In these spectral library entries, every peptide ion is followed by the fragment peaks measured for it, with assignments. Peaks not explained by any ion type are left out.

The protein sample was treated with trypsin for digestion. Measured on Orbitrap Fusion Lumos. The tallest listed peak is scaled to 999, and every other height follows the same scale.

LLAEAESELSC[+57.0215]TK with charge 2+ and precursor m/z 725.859
102.0543 26 imm E
129.1015 56 y1-H2O
130.0859 22 y1-NH3
147.1123 75 y1
157.1336 47 LA-CO internal
173.0923 146 AE-CO internal
185.1280 102 LA internal
199.1801 999 a2
201.0868 309 AE internal
201.1221 40 LS internal
227.1748 714 b2
248.1601 119 y2
272.1243 125 AEA internal
298.2129 188 b3
314.1701 160 LAE internal
385.2074 65 LAEA internal
399.2606 43 a4
401.1654 40 AEAE internal
408.1914 214 y3
427.2512 51 b4
495.2204 443 y4
608.3032 327 y5
737.3483 207 y6
824.3775 579 y7
935.4156 121 y8-H2O
953.4219 463 y8
1024.4581 723 y9
1135.4910 79 y10-H2O
1153.4990 249 y10
1206.5355 73 y11-H2O
1224.5383 857 y11
1337.6161 48 y12
Match confidence: 0.99